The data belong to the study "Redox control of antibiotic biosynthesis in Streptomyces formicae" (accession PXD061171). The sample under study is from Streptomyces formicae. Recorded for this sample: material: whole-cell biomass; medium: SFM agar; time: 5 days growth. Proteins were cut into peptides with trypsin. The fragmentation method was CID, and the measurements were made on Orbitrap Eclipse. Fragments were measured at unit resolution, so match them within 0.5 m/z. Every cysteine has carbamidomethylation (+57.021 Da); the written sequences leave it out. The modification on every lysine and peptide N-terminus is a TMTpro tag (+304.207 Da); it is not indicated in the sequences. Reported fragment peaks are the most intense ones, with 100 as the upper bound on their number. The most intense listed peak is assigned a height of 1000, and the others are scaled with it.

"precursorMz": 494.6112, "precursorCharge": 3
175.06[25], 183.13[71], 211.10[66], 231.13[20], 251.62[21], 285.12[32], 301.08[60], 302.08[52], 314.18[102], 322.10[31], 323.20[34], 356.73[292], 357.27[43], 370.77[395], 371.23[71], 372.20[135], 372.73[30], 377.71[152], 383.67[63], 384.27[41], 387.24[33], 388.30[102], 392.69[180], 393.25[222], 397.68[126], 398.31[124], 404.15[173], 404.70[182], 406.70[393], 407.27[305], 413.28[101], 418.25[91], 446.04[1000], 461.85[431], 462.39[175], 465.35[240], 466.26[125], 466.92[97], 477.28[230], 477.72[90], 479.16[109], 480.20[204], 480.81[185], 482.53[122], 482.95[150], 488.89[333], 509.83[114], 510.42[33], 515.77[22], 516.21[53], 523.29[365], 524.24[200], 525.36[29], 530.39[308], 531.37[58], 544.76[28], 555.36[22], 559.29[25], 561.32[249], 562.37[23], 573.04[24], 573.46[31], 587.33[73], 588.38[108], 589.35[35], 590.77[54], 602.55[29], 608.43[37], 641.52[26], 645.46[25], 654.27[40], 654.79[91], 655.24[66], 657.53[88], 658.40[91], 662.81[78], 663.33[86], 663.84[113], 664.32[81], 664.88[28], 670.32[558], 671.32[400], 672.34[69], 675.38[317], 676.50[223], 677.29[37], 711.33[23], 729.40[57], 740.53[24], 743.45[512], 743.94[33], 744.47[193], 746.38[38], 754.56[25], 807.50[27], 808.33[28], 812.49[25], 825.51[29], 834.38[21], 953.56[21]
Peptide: IIGSHFANYR 99%
Modifications: only the fixed ones; Elemental formula: C62[13C]7H105N17[15N]2O17; Error: +0.4 ppm; Intensity explained: 22%; Cleavages seen: 6 of 9; Precursor neutral mass: 1480.812 Da; Order not shown by the fragments: I2-G3, A7-Y9
Fragment annotation:
670.32  y(5)
406.70  b(5)++
523.29  y(4)
488.89  prec-H2O+++
675.38  b(4)
480.20  b(6)++
404.70  y(6)++
588.38  b(3)
654.79  b(9)++
418.25  b(1)
589.35  b(3) isotope
807.50  y(6)
812.49  b(5)
175.06  y(1)